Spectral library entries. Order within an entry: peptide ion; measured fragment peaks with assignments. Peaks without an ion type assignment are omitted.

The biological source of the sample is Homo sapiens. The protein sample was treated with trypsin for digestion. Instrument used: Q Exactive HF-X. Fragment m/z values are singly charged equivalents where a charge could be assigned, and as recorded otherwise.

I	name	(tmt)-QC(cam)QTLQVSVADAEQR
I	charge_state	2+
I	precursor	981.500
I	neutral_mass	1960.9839
158.09; 2 y1-17
175.12; 13 y1
230.17; 16 tag ion
286.15; 6 y2-17
303.18; 24 y2
330.23; 8 a1
358.23; 14 b1
490.26; 3 a2
503.26; 42 y4
518.26; 7 b2
618.28; 2 y5
618.32; 3 a3
646.32; 7 b3
689.32; 4 y6
719.37; 2 a4
747.37; 9 b4
860.45; 11 b5
875.42; 9 y8
960.51; 3 a6
972.49; 3 p-18^2
974.49; 6 y9
988.51; 16 b6
1087.58; 9 b7
1102.55; 5 y10
1174.61; 5 b8
1215.63; 5 y11
1255.66; 2 b9-18
1316.68; 6 y12
1444.74; 3 y13
1459.74; 7 b11
1604.77; 8 y14
1961.99; 100 p
Probability: 99%

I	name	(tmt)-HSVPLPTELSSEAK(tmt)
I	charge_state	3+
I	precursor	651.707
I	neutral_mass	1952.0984
102.05; 5 imm(E)
110.07; 6 imm(H)
171.11; 9 int. PT-28
181.10; 25 int. PT-18
183.15; 10 int. PL-28
199.11; 13 int. PT
211.14; 6 int. PL
230.17; 33 tag ion
310.14; 31 int. PTE-18
328.15; 24 int. PTE
367.23; 12 b1
376.28; 38 y1
436.25; 6 b2-18
441.23; 6 int. LPTE
447.31; 53 y2
454.26; 28 b2
472.28; 6 b7-18^2
525.33; 16 a3
535.32; 22 b3-18
553.33; 100 b3
576.36; 24 y3
663.39; 39 y4
735.47; 25 a5
750.42; 52 y5
763.47; 98 b5
860.52; 8 b6
863.50; 12 y6
1072.60; 8 b8-18
1090.61; 12 b8
Probability: 99%

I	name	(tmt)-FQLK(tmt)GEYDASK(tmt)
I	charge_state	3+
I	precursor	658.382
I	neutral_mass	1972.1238
101.07; 3 imm(Q)
102.05; 3 imm(E)
120.08; 7 imm(F)
136.08; 7 imm(Y)
230.17; 42 tag ion
349.24; 2 a1
376.28; 12 y1
377.24; 6 b1
463.31; 6 y2
505.30; 8 b2
534.35; 14 y3
649.37; 4 y4
812.44; 4 y5
975.64; 4 b4
998.50; 6 y7
1133.71; 4 a6
1161.70; 7 b6
1355.76; 3 y8
1439.79; 20 b8
1468.84; 4 y9
1596.90; 4 y10
1973.13; 100 p
Probability: 99%

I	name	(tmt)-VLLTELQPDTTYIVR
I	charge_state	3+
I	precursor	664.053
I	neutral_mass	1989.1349
101.07; 14 imm(Q)
102.05; 18 imm(E)
136.08; 9 imm(Y)
175.12; 39 y1
185.09; 10 int. PD-28
213.09; 19 int. PD
230.17; 28 tag ion
242.15; 8 int. LQ
301.24; 10 a1
314.13; 8 int. PDT
329.24; 26 b1
442.32; 47 b2
550.33; 11 y4
555.41; 42 b3
578.25; 7 int. PDTTY
638.44; 44 b4-18
651.38; 10 y5
656.46; 35 b4
752.43; 47 y6
757.50; 15 a5
767.49; 23 b5-18
785.50; 100 b5
867.46; 22 y7
898.58; 14 b6
964.51; 96 y8
1074.56; 8 y9-18
1075.54; 10 y9-17
Probability: 99%